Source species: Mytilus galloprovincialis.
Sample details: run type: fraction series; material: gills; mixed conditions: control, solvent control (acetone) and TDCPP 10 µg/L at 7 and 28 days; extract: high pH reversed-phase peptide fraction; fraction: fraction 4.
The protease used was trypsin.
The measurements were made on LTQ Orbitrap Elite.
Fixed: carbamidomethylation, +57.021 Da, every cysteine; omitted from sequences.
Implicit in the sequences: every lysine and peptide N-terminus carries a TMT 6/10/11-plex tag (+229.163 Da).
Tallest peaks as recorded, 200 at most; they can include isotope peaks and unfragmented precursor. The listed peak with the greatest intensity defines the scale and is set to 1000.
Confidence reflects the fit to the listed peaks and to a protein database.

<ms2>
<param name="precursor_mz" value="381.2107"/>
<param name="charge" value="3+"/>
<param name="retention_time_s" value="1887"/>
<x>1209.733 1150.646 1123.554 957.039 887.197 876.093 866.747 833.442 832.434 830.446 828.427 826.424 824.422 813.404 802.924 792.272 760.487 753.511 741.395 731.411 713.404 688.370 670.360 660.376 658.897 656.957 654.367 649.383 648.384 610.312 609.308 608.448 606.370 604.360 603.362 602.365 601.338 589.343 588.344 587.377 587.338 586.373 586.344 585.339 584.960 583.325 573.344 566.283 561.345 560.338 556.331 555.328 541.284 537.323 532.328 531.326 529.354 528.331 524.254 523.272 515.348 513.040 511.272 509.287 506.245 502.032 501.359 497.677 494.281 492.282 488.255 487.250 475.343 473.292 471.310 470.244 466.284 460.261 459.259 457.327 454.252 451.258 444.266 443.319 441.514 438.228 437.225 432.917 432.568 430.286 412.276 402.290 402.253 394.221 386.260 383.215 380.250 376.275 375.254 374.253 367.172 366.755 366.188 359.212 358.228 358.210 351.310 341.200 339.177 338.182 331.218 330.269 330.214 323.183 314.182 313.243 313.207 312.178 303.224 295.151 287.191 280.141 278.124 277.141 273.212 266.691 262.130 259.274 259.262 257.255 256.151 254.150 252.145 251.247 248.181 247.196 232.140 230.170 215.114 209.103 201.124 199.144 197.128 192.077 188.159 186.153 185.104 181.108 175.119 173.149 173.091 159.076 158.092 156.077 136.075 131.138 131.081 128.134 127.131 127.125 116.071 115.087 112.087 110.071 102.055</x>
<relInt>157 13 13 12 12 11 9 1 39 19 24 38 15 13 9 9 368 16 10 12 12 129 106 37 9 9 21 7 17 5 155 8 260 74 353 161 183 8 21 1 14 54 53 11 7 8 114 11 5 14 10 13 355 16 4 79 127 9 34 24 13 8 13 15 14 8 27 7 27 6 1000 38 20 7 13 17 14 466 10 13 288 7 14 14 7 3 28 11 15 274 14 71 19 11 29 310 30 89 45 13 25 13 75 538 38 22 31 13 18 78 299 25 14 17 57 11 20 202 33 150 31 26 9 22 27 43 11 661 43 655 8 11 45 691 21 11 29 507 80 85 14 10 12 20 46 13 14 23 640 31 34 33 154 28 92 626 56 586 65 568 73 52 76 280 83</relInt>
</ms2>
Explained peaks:
- 102.06: imm(E)
- 110.07: imm(H)
- 112.09: imm(R-NH3)
- 127.13: reporter
- 127.13: reporter
- 128.13: reporter
- 131.08: internal SA-CO
- 131.14: reporter
- 158.09: y1-NH3
- 159.08: internal SA
- 175.12: y1
- 181.11: internal AH-CO
- 201.12: internal LS
- 209.10: internal AH
- 230.17: cleaved tag
- 280.14: internal AAH
- 295.15: y2-NH3
- 312.18: y2
- 331.22: a1
- 359.21: b1
- 366.19: y3-NH3
- 367.17: internal SAAH
- 383.22: y3
- 437.23: y4-NH3
- 438.23: y4-NH3 isotope
- 454.25: y4
- 460.26: a2
- 470.24: b2-H2O
- 488.26: b2
- 523.27: y5-H2O
- 524.25: y5-NH3
- 541.28: y5
- 573.34: a3
- 583.33: b3-H2O
- 601.34: b3
- 654.37: y6
- 660.38: a4
- 670.36: b4-H2O
- 688.37: b4
- 741.40: b5-H2O
- 830.45: b6
Rank 1: EELSAAHR
Match confidence: secure
Share of listed intensity explained: 56%
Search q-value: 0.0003
Protein: Enabled (MGAL_10B029525, A0A8B6FUH7)